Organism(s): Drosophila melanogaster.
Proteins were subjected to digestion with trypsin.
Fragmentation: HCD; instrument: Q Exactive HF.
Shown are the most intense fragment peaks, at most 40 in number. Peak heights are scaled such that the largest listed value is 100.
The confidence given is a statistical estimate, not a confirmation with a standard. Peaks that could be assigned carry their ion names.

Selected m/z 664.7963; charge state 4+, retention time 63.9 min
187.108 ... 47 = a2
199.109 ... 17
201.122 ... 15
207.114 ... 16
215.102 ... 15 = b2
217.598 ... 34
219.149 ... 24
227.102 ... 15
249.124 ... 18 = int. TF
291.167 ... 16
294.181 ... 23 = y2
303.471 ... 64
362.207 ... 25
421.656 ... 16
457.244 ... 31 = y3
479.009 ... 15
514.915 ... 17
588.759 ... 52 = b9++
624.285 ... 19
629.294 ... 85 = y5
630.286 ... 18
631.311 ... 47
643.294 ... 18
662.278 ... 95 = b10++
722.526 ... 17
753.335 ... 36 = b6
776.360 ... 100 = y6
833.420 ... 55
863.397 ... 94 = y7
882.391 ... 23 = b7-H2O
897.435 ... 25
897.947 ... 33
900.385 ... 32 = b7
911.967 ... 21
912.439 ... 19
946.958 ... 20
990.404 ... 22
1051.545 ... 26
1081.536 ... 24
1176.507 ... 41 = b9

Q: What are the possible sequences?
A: DVYHHTFFEM(ox)LGNWSFGDYFK
Confidence in the match: 99%

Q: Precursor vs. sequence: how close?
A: The m/z should be 664.7955 in theory, so the error is +1.2 ppm.